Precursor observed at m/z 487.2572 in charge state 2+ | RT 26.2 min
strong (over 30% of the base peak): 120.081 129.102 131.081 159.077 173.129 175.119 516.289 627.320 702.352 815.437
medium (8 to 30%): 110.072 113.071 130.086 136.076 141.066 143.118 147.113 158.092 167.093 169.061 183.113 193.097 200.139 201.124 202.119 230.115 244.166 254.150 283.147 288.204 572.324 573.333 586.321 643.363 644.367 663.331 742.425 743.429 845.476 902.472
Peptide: ASLE(+57.02)NNLR, probability 0.90
Modified residues: carbamidomethylation on E4
Chemical formula: C39H68N14O15
Monoisotopic mass: 972.4989 Da
Intensity explained: 51%
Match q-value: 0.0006
Observed mass: 972.500 Da
Residues the ladder does not order: none
Peak annotations: 131.08 (a2), 141.07 (b2-H2O), 158.09 (y1-NH3), 159.08 (b2), 173.13 (internal SL-CO), 175.12 (y1), 183.11 (internal SL-H2O), 201.12 (internal SL), 244.17 (a3), 254.15 (b3-H2O), 288.20 (y2), 516.29 (y4), 702.35 (y5), 815.44 (y6), 902.47 (y7)

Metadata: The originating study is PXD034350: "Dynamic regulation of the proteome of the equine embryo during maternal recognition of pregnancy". Sample origin: Equus caballus. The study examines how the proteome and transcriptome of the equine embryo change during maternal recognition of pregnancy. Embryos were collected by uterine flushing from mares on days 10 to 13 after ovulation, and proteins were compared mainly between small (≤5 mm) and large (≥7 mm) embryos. Proteins were proteolysed with trypsin. Acquired on Q Exactive HF with HCD.